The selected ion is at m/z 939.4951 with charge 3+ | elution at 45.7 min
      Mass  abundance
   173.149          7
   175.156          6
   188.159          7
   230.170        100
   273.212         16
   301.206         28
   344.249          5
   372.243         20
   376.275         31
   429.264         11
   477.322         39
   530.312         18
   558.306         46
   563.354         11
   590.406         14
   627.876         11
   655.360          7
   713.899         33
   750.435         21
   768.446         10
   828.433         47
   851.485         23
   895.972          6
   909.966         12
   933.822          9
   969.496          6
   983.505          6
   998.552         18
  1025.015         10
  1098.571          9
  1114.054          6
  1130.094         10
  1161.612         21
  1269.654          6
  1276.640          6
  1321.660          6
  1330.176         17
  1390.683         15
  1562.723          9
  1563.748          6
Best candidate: [TMT6plex]-AAGEPIK[TMT6plex]EGDNDYFTC[Carbamidomethyl]ITK[TMT6plex] 99%
PTMs: a TMT 6/10/11-plex tag on the N-terminus, a TMT 6/10/11-plex tag on K7, carbamidomethylation on C16 and a TMT 6/10/11-plex tag on K19 | Monoisotopic mass: 2815.4671 Da | Mass error: -1.3 ppm | Backbone bonds with an ion: 17 of 18 | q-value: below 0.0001 | Observed mass: 2815.463 Da
Annotated peaks:
376.275 y1
477.322 y2
590.406 y3
750.435 y4
851.485 y5
998.552 y6
1161.612 y7
1276.640 y8
1390.683 y9
1562.723 y11
1025.015 y13 2+
1130.094 y15 2+
301.206 b1
372.243 b2
429.264 b3
558.306 b4
655.360 b5
768.446 b6
563.354 b7 2+
627.876 b8 2+
713.899 b10 2+
828.433 b12 2+
909.966 b13 2+
983.505 b14 2+
273.212 a1
344.249 a2
530.312 a4
933.822 prec-NH3 3+
230.170 whole tag

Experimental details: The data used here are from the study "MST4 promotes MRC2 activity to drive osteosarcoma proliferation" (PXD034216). Sampled organism(s): Homo sapiens. Conditions of this sample: strain: SaOS-2; material: osteosarcoma cells; tmt mix: MST4 overexpression and empty vector control, three replicates each. Proteins were digested with trypsin. Setup: Orbitrap Fusion, HCD.